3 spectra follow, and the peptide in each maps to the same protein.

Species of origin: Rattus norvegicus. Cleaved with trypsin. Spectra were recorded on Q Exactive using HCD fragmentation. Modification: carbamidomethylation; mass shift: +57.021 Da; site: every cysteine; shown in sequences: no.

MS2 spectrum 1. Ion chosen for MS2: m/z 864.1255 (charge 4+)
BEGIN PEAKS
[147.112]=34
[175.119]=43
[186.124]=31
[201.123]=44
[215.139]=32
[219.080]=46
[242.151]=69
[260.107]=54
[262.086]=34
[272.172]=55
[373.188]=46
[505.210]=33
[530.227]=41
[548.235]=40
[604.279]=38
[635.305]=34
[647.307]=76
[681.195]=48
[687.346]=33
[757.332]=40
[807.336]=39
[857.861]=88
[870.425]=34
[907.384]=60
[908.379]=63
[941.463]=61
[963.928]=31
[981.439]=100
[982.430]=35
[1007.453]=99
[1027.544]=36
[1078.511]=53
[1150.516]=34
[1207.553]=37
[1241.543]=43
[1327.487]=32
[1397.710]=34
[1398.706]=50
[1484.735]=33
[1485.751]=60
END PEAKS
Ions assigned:
* 175.119 = y(1) +R
* 272.172 = y(2) +P
* 757.332 = y(6)
* 870.425 = y(7) +L
* 941.463 = y(8) +A
* 1078.511 = y(9) +H
* 1207.553 = y(10) +E
* 604.279 = y(10)²⁺
* 807.336 = y(13)²⁺ +DCM
* 857.861 = y(14)²⁺ +T
* 907.384 = y(15)²⁺ +V
* 963.928 = y(16)²⁺ +L
* 1007.453 = y(17)²⁺ +S
* 219.080 = b(2) +AM[Oxidation]
* 548.235 = b(5) +ESL
* 647.307 = b(6) +V
* 908.379 = b(8) +NM[Oxidation]
* 1327.487 = b(12)
* 530.227 = b(5)-H2O
* 201.123 = SL internal
* 215.139 = LT internal
* 262.086 = NM[Oxidation] internal
First choice: AM[Oxidation]ESLVNM[Oxidation]CSGDLSLVTDCMEHALTSCHPR
Confidence: near certain, 99%

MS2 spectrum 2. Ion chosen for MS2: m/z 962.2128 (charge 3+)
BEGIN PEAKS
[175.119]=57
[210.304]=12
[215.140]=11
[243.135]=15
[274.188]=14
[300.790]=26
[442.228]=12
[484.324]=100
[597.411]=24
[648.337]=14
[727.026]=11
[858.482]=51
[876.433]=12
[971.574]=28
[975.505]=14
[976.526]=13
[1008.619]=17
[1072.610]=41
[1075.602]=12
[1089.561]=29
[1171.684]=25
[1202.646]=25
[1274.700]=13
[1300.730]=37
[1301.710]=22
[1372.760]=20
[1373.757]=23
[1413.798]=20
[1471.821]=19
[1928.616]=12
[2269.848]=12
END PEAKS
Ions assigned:
* 175.119 = y(1) +R
* 274.188 = y(2) +V
* 484.324 = y(4) +PL
* 597.411 = y(5) +L
* 858.482 = y(7) +NM[Oxidation]
* 971.574 = y(8) +L
* 1072.610 = y(9) +T
* 1171.684 = y(10) +V
* 1300.730 = y(11) +E
* 1413.798 = y(12) +I
* 648.337 = b(6)
* 876.433 = b(8) +LD
* 975.505 = b(9) +V
* 1089.561 = b(10) +N
* 1202.646 = b(11) +L
* 1372.760 = b(13) +LG
* 1471.821 = b(14) +V
* 1008.619 = y(9)-CH4SO
* 215.140 = TL internal
* 243.135 = IE internal
* 442.228 = LDVN internal
* 1373.757 = b(13) M+1
First choice: KDFASVLDVNLLGVIEVTLNM[Oxidation]LPLVR
Confidence: near certain, 99%

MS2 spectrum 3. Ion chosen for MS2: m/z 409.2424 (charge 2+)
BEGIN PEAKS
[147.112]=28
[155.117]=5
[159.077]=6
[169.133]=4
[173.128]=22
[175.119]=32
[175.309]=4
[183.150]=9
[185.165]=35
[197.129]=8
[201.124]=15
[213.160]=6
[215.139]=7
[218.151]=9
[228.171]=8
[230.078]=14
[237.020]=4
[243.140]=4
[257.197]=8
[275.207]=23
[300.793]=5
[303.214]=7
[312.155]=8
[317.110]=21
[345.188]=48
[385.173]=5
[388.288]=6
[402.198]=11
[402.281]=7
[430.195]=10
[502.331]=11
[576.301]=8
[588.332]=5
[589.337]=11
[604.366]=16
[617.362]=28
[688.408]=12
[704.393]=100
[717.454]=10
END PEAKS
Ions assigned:
* 147.112 = y(1) +K
* 275.207 = y(2) +K
* 388.288 = y(3) +L
* 502.331 = y(4) +N
* 617.362 = y(5) +D
* 704.393 = y(6) +S
* 201.124 = b(2) +LS
* 430.195 = b(4) +DN
* 257.197 = y(2)-H2O
* 173.128 = a(2)
* 402.198 = a(4)
* 230.078 = DN internal
* 317.110 = SDN internal
First choice: LSDNLKK
Confidence: near certain, 99%

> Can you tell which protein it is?
Retinol dehydrogenase 7 (Rdh7, P55006).

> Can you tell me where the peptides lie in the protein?
KDFASVLDVNLLGVIEVTLNMLPLVR (128-153), LSDNLKK (219-225), AMESLVNMCSGDLSLVTDCMEHALTSCHPR (249-278).

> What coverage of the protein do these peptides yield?
Covered residues: 63/317 (20%).